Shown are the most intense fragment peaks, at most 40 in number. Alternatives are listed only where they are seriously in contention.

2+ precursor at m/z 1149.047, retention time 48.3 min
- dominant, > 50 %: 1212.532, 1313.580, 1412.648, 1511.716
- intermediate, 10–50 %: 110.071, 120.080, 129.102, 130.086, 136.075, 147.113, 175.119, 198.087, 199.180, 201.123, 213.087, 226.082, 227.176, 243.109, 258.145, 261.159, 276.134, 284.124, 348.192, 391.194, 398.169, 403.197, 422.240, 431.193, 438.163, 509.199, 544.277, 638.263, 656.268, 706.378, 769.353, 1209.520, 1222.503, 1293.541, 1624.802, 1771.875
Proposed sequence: QNPDAFIVVTGC[Carbamidomethyl]YAQLESER, 0.90
Calculated monoisotopic mass: 2296.0794 Da
Explained intensity: 73%
Backbone bonds with an ion: 9 of 19
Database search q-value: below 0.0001
Neutral mass: 2296.079 Da
Order not shown by the fragments: Q1-N2, P3-A5, G11-E17, S18-E19
Interpreted peaks:
  175.12 y1
  391.19 y3
  1212.53 y10
  1313.58 y11
  1412.65 y12
  1511.72 y13
  1624.80 y14
  1771.88 y15
  243.11 b2
  226.08 b2-NH3
  438.16 b4-NH3
  509.20 b5-NH3
  656.27 b6-NH3
  769.35 b7-NH3
  201.12 int(VT)
  213.09 int(PD)
  258.15 int(VTG)
  261.16 int(FI)
  284.12 int(PDA)
  398.17 int(NPDA)
  431.19 int(PDAF)
  544.28 int(PDAFI)
  120.08 immonium F
  136.08 immonium Y

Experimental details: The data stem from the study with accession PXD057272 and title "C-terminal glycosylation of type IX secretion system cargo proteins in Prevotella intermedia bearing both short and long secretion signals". Species of origin: Prevotella intermedia ATCC 25611 = DSM 20706. Recorded for this sample: strain: ATCC 25611; medium: brain-heart infusion and tryptic soy broth with hemin, vitamin K and cysteine; time: 24 h growth. Proteins were digested with trypsin. Measurements were performed with Orbitrap Fusion Lumos as the instrument.